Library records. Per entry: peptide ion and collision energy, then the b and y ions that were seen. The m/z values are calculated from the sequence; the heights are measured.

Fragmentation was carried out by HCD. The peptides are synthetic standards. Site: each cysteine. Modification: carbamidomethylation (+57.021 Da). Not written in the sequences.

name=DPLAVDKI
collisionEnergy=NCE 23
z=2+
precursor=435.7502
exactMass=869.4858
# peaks
132.1019[10%] y1
213.0870[35%] b2
260.1969[10%] y2
326.1711[45%] b3
329.7103[10%] y6^2
370.2029[4%] b7^2
375.2238[20%] y3
378.2367[42%] y7^2
397.2082[36%] b4
474.2922[51%] y4
496.2766[12%] b5
545.3293[100%] y5
611.3035[6%] b6
658.4134[46%] y6
739.3985[8%] b7
755.4662[1%] y7

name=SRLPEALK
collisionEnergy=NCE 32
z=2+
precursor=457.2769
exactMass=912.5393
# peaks
147.1128[65%] y1
244.1404[7%] b2
260.1969[16%] y2
292.1635[5%] b5^2
327.6821[10%] b6^2
331.2340[13%] y3
357.2245[9%] b3
384.2242[1%] b7^2
557.3293[7%] y5
583.3198[53%] b5
654.3569[100%] b6
670.4134[5%] y6
767.4410[52%] b7

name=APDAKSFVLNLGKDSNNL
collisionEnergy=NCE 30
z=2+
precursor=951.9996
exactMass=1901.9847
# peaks
169.0972[18%] b2
246.1448[12%] y2
284.1241[100%] b3
355.1612[82%] b4
360.1878[6%] y3
483.2562[71%] b5
562.2467[12%] y5
570.2882[35%] b6
690.3417[29%] y6
717.3566[35%] b7
728.8934[18%] b14^2
747.3632[100%] y7
772.4094[12%] b15^2
774.9227[12%] y14^2
810.4412[41%] y15^2
816.4250[82%] b8
829.4308[35%] b16^2
860.4472[41%] y8
867.9547[12%] y16^2
886.4523[47%] b17^2
916.4811[24%] y17^2
929.5091[76%] b9
974.4902[76%] y9
1043.5520[35%] b10
1087.5742[65%] y10
1156.6361[41%] b11
1186.6426[29%] y11
1213.6576[12%] b12
1333.7111[24%] y12
1341.7526[12%] b13
1420.7430[53%] y13
1456.7794[6%] b14
1548.8380[12%] y14
1734.9021[6%] y16

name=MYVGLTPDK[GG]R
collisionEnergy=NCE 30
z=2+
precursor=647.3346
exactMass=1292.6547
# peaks
175.1190[5%] y1
295.1111[62%] b2
365.6957[5%] y5^2
394.1795[10%] b3
417.2568[33%] y2
450.7485[2%] y7^2
451.2010[8%] b4
500.2827[6%] y8^2
532.2838[2%] y3
564.2850[5%] b5
581.8144[3%] y9^2
629.3365[74%] y4
665.3327[3%] b6
730.3842[58%] y5
843.4683[17%] y6
900.4897[100%] y7
999.5582[50%] y8
1162.6215[5%] y9

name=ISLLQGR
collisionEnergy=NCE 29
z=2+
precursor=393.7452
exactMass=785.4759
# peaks
175.1190[6%] y1
201.1234[18%] b2
232.1404[6%] y2
237.1452[1%] y4^2
293.6872[1%] y5^2
314.2074[3%] b3
360.1990[23%] y3
473.2831[41%] y4
586.3671[53%] y5
673.3992[100%] y6